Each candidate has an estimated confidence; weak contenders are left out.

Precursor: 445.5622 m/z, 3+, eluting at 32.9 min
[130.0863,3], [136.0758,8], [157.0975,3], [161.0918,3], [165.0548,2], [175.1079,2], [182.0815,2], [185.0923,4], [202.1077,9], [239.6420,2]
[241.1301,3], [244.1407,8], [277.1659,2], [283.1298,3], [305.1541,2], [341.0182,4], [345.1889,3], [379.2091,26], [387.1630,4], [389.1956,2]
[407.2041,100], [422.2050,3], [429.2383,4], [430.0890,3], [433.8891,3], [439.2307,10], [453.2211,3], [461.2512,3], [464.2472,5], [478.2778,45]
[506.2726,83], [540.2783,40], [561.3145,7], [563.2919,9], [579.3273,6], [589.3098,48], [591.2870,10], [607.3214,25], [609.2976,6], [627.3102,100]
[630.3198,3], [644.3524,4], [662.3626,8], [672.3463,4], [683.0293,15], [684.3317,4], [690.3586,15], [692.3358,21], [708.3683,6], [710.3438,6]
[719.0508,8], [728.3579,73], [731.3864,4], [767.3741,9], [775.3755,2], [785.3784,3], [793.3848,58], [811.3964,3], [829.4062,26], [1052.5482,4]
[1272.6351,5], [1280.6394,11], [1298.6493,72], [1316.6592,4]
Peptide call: RSYVTTSTRTY, 0.99
Elemental formula: C57H91N17O20; Calculated monoisotopic mass: 1333.6626 Da; Precursor mass error: +1.6 ppm; Share of listed intensity explained: 67%; Backbone bonds with an ion: 9 of 10; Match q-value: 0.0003; Protein match: Vimentin (VIM, P08670); Location: 28-38
Ion assignments: 136.08 = immonium Y; 182.08 = y1; 244.14 = b2; 283.13 = y2; 305.15 = y5-H2O++; 345.19 = int(STR); 379.21 = a3; 389.20 = b3-H2O; 407.20 = b3; 422.21 = y3-NH3; 439.23 = y3; 478.28 = a4; 506.27 = b4; 540.28 = y4; 579.33 = a5; 589.31 = b5-H2O; 607.32 = b5; 609.30 = y5-H2O; 627.31 = y5; 690.36 = b6-H2O; 708.37 = b6; 710.34 = y6-H2O; 728.36 = y6; 811.40 = y7-H2O; 829.41 = y7; 1052.55 = b9

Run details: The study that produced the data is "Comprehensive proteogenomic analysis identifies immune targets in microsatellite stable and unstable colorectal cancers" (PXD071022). The sample was obtained from Homo sapiens. Proteolytic digestion was not part of the sample preparation. Data acquired on Orbitrap Ascend.